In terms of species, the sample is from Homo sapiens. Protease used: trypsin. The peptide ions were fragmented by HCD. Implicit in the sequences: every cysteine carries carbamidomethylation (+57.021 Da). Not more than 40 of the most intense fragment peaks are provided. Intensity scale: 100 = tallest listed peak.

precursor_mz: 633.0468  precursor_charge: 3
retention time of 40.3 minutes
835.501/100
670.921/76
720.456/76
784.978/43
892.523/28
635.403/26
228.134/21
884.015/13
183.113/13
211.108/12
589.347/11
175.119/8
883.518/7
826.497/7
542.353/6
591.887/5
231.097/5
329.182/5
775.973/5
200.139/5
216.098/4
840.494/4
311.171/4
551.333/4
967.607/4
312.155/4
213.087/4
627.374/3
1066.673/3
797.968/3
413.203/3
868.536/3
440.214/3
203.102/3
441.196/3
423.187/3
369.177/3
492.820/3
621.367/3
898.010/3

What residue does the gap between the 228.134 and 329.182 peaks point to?
A difference of 101.048 is observed; it matches threonine (T), residue mass 101.048.

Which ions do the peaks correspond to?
{"y1": 175.119, "y8++": 492.820, "y9++": 542.353, "y10++": 591.887, "y11++": 635.403, "y12++": 670.921, "y13++": 720.456, "y14++": 784.978, "y15++": 835.501, "y16++": 892.523, "b2": 228.134, "b3": 329.182, "y7-NH3": 868.536, "y8-NH3": 967.607, "y9-NH3": 1066.673, "y14-H2O++": 775.973, "y15-H2O++": 826.497, "y16-H2O++": 883.518, "y16-NH3++": 884.015, "b2-NH3": 211.108, "b3-H2O": 311.171, "b3-NH3": 312.155, "b4-H2O": 440.214, "b4-NH3": 441.196, "a2": 200.139, "prec-NH3+++": 627.374, "TE-CO internal": 203.102, "TE-H2O internal": 213.087, "NT internal": 216.098, "TE internal": 231.097}

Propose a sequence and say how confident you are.
LNTEVASVVVQLLSIRR
Probability correct: 99%

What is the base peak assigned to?
The peak at m/z 835.501 is the ion y15++, which here means the last 15 residues (TEVASVVVQLLSIRR), charge 2+.